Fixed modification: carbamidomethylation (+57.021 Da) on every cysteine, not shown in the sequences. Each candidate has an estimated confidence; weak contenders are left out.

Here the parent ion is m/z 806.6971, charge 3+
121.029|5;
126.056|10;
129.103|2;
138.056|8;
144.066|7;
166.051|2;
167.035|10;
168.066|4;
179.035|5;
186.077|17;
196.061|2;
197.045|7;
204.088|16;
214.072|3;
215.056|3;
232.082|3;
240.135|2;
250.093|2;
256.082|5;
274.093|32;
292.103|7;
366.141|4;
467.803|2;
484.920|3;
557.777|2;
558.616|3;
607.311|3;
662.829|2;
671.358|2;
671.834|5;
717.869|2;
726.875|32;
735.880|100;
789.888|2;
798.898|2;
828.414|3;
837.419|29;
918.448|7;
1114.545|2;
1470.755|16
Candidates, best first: none found

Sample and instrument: Sample: Homo sapiens. Conditions of this sample: material: conditioned medium; extract: GFP-trap immunoprecipitation after DTBP cross-linking. The sample was digested using trypsin. Precursors were fragmented using HCD; instrument: Q Exactive HF.